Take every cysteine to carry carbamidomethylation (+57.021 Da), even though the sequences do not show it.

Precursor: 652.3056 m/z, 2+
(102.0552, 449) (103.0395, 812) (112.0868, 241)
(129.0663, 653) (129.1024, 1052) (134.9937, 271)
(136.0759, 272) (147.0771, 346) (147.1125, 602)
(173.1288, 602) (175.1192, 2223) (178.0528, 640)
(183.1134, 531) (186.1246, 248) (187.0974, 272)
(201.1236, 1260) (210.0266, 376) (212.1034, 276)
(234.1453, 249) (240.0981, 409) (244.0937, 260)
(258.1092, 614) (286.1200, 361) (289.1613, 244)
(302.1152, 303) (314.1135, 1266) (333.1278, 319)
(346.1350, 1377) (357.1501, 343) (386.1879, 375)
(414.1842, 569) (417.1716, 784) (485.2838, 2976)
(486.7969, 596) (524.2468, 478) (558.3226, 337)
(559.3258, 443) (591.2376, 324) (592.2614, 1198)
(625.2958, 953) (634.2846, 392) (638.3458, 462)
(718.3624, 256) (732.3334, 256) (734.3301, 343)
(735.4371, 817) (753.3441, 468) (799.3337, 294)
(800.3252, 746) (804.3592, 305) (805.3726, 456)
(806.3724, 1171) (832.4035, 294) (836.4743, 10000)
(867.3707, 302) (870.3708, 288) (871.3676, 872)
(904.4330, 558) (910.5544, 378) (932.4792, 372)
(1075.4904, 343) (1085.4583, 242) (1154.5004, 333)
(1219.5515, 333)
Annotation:
ion	m/z
a1	102.0552
y1-H2O	129.1024
y1	147.1125
a2	201.1236
y6	718.3624
y7	832.4035
y9	1075.4904
Call: EVDQNAEEIEK
Match confidence: probable
Lower-ranked matches: none close
Calculated monoisotopic mass: 1302.5939 Da; Explained intensity: 9%; Cleavages seen: 4 of 10; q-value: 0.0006; Precursor neutral mass: 1302.597 Da

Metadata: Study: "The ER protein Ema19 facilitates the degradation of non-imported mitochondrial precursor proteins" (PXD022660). The study's record names Chlamydomonas reinhardtii and Saccharomyces cerevisiae. The sample: material: cell lysate; medium: full medium with 2% glucose; extract: GFP-Trap co-immunoprecipitation, on-bead tryptic digest. The digest was prepared with trypsin. Measurements were performed with Q Exactive HF as the instrument. The software merged each recognised isotope cluster into one peak at charge 1.